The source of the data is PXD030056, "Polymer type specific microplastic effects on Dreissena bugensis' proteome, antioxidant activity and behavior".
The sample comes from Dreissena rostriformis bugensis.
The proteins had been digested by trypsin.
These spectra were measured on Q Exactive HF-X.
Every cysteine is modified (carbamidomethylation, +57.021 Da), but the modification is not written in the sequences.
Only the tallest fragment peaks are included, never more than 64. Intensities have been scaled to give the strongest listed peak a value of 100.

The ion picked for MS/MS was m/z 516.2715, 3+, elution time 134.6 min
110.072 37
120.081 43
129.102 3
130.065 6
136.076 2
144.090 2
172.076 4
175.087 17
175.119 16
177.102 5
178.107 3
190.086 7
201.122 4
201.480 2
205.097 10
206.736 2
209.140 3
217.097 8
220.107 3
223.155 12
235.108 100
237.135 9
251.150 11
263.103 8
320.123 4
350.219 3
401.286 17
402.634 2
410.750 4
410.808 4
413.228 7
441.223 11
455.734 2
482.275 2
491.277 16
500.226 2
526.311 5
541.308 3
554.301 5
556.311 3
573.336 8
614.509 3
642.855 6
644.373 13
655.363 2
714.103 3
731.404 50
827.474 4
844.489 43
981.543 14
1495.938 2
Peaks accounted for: 175.119 (y1) | 401.286 (y3) | 573.336 (y5) | 644.373 (y6) | 731.404 (y7) | 844.489 (y8) | 981.543 (y9) | 491.277 (y9++) | 642.855 (y12++) | 263.103 (b2) | 320.123 (b3) | 556.311 (y5-NH3) | 482.275 (y9-H2O++) | 235.108 (a2) | 177.102 (FG-CO internal) | 201.122 (LS internal) | 205.097 (FG internal) | 209.140 (VH-CO internal) | 223.155 (HL-CO internal) | 237.135 (VH internal) | 251.150 (HL internal) | 350.219 (VHL internal) | 441.223 (GFVH internal) | 110.072 (H immonium) | 120.081 (F immonium)
Interpretation: DFGFVHLSAGDLLR (99%)
Modified residues: none; Formula: C71H107N19O20; Calculated monoisotopic mass: 1545.7940 Da; Cleavages seen: 9 of 13; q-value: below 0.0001; Protein match: UMP-CMP kinase (DPMN_073872, A0A9D4BMS1); Location: 27-40; Precursor neutral mass: 1545.793 Da